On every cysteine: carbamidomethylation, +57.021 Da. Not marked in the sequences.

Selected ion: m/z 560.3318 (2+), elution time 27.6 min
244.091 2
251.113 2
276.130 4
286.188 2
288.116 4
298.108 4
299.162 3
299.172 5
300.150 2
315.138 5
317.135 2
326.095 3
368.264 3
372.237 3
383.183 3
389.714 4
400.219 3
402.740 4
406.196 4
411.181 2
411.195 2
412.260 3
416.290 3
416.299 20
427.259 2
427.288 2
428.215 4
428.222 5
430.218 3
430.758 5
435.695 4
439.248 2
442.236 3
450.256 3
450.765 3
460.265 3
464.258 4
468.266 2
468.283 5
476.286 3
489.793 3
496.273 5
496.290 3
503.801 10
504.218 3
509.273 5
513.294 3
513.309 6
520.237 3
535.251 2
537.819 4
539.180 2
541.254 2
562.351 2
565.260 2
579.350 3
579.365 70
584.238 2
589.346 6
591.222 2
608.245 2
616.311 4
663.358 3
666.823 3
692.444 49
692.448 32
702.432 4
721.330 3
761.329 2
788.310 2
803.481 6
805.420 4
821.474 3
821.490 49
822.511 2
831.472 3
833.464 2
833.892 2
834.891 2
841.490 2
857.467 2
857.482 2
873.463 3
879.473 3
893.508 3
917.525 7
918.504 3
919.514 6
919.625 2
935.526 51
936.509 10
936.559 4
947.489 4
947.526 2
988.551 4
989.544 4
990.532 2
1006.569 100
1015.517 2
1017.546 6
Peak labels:
| m/z | ion |
|---|---|
| 244.091 | int. NE |
| 286.188 | y2-17 |
| 299.172 | b3 |
| 400.219 | a4 |
| 402.740 | y6-17(2+) |
| 406.196 | int. ELY |
| 411.181 | b4-17 |
| 416.299 | y3 |
| 428.215 | b4 |
| 468.266 | y7(2+) |
| 520.237 | int. NELY |
| 579.365 | y4 |
| 692.444 | y5 |
| 803.481 | y6-18 |
| 821.490 | y6 |
| 917.525 | y7-18 |
| 918.504 | y7-17 |
| 935.526 | y7 |
| 988.551 | y8-18 |
| 989.544 | y8-17 |
| 1006.569 | y8 |
Leading candidate: IANELYLKR
Match probability: 0.99
Calculated mass: 1118.6448 Da
Error: +3.8 ppm
Neutral mass: 1118.649 Da
Order not shown by the fragments: L7-R9

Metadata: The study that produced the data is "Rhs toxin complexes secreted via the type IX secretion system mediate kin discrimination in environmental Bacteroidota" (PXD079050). The sample was prepared from Chryseobacterium nematophagum. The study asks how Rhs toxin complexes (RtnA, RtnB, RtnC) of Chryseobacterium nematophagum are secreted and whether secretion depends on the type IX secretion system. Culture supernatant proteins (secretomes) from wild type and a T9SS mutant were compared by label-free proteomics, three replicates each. Sample conditions: material: culture supernatant (secreted proteins); genotype: wild type; time: overnight culture; extract: TCA precipitation. The proteins were cleaved with trypsin. Data acquired on timsTOF HT.